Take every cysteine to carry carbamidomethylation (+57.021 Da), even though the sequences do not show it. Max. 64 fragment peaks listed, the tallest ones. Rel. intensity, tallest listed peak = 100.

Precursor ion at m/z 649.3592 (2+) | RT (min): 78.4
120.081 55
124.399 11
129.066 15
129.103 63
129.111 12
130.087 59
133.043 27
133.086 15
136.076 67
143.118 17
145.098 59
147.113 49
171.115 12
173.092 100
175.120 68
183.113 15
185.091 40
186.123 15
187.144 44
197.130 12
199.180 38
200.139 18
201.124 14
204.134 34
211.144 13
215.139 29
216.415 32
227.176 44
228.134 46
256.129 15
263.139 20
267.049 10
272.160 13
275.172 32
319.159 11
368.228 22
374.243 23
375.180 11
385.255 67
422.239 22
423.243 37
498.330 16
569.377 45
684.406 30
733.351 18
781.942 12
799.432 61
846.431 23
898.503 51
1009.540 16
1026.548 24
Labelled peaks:
145.098 a2
173.092 b2
175.120 y1
272.160 b3
368.228 y3-NH3
385.255 y3
569.377 y5
684.406 y6
799.432 y7
898.503 y8
1009.540 y9-NH3
1026.548 y9
Candidate: TAVQVDDAIPIR
Confidence in the match: 99%
Mods: none; Molecular formula: C56H96N16O19; Mass error: +0.1 ppm; Intensity explained: 35%; Bond coverage: 8 of 11; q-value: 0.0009; Source protein: Coatomer subunit beta (KXV57_008664, A0A8H4HW60); Protein's organism: Aspergillus fumigatus; Measured neutral mass: 1296.704 Da

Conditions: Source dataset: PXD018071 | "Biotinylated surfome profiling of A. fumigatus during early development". The sample originates from Aspergillus fumigatus CEA10. Sample details: strain: CEA10; extract: SDS buffer extract. Digestion: trypsin. Measured on Q Exactive HF.